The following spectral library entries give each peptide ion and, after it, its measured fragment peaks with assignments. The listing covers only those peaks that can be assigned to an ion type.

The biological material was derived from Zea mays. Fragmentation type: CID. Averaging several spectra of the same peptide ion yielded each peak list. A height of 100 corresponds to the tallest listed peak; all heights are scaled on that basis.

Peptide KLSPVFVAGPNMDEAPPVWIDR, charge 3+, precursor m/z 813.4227
441.738	55	y7^2
525.332	8	b5
589.300	12	y4
621.329	10	b12^2
672.397	11	b6
678.838	14	b13^2
743.363	30	b14^2
771.468	28	b7
778.881	43	b15^2
785.420	26	y6
798.867	8	y14^2
834.383	10	y15^2
842.501	24	b8
882.471	100	y7
899.522	14	b9
953.505	20	y8
1082.553	11	y9
1197.575	9	y10
Estimated confidence: 99%

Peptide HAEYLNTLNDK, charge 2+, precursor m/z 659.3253
209.099	24	b2
262.134	55	y2
310.146	28	a3
338.143	32	b3
376.179	76	y3
473.209	16	a4
489.262	37	y4
490.274	15	y4 13C
501.203	49	b4
502.199	24	b4 13C
586.299	28	a5
590.311	25	y5
614.285	59	b5
650.315	100	p-H2O^2
650.804	61	p-NH3^2
704.348	46	y6
728.332	49	b6
811.357	22	b7-H2O
812.364	33	b7-NH3
817.428	39	y7
818.418	14	y7 13C
829.373	58	b7
924.445	30	b8-H2O
942.450	37	b8
943.465	17	b8 13C
980.487	77	y8
1056.509	21	b9
1092.514	14	y9-NH3
1109.539	82	y9
1171.519	28	b10
1180.576	63	y10
Estimated confidence: 99%

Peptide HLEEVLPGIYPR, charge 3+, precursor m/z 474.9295
223.151	9	a2
272.171	8	y2
351.696	19	y6^2
435.230	13	y3
509.232	29	b4
548.313	11	y4
580.300	15	a5
605.328	45	y5
608.294	62	b5
685.357	5	y6-NH3
693.375	12	a6
702.383	100	y6
721.381	10	b6
Estimated confidence: 99%

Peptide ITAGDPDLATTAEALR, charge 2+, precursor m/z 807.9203
215.136	8	b2
268.161	16	b3-H2O
343.191	10	b4
345.134	18	internal TAGD
359.233	9	y3
440.207	9	b5-H2O
458.216	100	b5
488.277	11	y4
559.312	16	y5
579.302	53	y11^2
636.815	12	y12^2
637.314	12	y12^2 13C
660.356	31	y6
700.844	61	y14^2
751.368	35	y15^2
761.404	66	y7
783.377	29	b8
798.903	21	p-H2O^2
832.439	70	y8
854.413	18	b9
945.523	26	y9
1060.552	18	y10
1157.599	95	y11
1272.623	11	y12
1329.650	15	y13
1400.691	11	y14
Estimated confidence: 99%

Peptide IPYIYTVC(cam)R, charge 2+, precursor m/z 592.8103
233.124	10	internal PY-CO
261.116	14	internal PY
318.116	5	y2-NH3
335.146	4	y2
374.200	23	b3
397.195	3	y6-H2O^2
440.214	3	internal YIY
487.734	5	y7^2
535.261	23	y4
536.260	73	y8^2
638.310	3	internal PYIYT
680.310	5	y5-H2O
698.317	100	y5
793.392	5	y6-H2O
811.403	75	y6
832.463	5	b7-H2O
974.466	55	y7
1071.509	37	y8
Estimated confidence: 99%